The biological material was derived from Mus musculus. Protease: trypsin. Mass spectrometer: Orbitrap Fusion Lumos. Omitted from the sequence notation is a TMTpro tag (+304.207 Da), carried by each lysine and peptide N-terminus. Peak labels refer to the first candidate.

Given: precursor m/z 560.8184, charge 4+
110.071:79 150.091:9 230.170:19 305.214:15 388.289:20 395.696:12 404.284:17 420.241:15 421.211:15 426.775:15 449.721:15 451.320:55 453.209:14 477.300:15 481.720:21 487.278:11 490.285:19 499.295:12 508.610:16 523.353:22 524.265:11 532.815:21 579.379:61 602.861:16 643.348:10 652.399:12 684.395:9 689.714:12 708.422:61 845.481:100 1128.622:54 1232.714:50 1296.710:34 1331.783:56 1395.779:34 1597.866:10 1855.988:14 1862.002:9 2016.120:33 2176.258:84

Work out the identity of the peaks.
110.07: imm H
305.21: tag ion
420.24: b1
426.78: b2^2+
451.32: y1
499.30: y6-H2O^2+
579.38: y2
708.42: y3
845.48: y4
1128.62: b4
1232.71: b6-CH4SO
1296.71: b6
1331.78: b7-CH4SO
1395.78: b7

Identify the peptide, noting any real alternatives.
DKEM(ox)PAVHEQK - 95%